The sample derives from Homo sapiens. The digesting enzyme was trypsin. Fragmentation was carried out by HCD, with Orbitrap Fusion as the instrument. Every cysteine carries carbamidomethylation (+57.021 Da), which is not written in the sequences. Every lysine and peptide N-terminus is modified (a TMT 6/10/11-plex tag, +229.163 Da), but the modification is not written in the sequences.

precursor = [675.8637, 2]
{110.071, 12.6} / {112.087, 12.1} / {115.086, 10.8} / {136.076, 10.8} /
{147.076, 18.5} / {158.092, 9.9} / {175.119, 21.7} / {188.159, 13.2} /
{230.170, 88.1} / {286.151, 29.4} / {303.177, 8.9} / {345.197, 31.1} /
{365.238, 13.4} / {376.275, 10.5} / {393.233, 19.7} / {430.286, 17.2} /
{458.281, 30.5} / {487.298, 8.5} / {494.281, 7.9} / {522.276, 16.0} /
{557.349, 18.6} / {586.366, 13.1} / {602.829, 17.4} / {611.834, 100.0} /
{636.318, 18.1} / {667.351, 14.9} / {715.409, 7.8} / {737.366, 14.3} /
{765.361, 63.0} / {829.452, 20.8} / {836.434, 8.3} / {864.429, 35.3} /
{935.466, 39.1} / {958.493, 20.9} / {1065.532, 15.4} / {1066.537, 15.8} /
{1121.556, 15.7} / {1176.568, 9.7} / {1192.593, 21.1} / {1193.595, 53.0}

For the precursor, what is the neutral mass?
Evaluating 2 × (m/z − 1.00728) gives 1349.713 Da.

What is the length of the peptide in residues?
A total of 9 residues.

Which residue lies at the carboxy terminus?
Glutamine (Q)

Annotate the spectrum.
112.087 [imm. R-NH3], 136.076 [imm. Y], 147.076 [y1], 230.170 [whole tag], 286.151 [y2-NH3], 303.177 [y2], 365.238 [a1], 393.233 [b1], 487.298 [y4], 494.281 [a2], 522.276 [b2], 586.366 [y5], 602.829 [b8^2], 636.318 [b3], 667.351 [precursor-NH3^2], 715.409 [y6], 737.366 [a4], 765.361 [b4], 829.452 [y7], 836.434 [a5], 864.429 [b5], 935.466 [b6], 958.493 [y8]

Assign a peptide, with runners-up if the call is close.
YENEVALRQ
Match confidence: 0.99

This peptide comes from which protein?
Keratin, type I cytoskeletal 10 (KRT10, P13645), residues 238 to 246.

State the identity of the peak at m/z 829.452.
m/z 829.452: y7, the last 7 residues (NEVALRQ), charge 1+.

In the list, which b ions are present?
b1, b2, b3, b4, b5, b6 and b8.